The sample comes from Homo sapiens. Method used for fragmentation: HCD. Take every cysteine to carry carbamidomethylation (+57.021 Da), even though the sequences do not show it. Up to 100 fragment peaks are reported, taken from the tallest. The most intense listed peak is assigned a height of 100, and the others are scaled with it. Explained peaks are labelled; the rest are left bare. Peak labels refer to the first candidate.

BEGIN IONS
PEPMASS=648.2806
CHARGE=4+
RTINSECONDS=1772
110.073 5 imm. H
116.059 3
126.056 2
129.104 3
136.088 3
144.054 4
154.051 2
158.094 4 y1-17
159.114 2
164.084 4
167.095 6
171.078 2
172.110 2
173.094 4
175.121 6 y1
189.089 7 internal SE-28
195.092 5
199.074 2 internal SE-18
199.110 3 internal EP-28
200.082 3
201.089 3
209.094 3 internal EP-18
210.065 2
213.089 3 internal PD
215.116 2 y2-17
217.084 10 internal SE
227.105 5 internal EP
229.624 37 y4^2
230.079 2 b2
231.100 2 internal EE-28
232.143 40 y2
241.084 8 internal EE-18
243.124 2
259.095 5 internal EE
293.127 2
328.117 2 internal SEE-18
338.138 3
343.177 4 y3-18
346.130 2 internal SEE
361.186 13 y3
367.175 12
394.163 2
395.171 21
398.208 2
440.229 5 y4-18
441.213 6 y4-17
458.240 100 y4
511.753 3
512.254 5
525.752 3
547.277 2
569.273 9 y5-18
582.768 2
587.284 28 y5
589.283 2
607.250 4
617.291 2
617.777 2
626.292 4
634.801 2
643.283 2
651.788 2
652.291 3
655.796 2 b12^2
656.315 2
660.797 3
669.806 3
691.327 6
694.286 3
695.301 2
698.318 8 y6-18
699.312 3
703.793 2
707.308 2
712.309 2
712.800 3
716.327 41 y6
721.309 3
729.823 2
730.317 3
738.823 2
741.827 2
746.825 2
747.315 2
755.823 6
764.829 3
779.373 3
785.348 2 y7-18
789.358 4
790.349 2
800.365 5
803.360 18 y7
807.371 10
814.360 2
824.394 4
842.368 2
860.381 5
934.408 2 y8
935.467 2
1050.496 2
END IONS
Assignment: (carb)-EGHPDSLKDNSSCSVMSEEPEGR (90%)
Modifications: carbamylation on the N-terminus; Calculated monoisotopic mass: 2589.0708 Da; Precursor error: +8.7 ppm; Bond coverage: 10 of 22; Order not fixed by the main ion series: E1-G2, H3-S12, C13-V15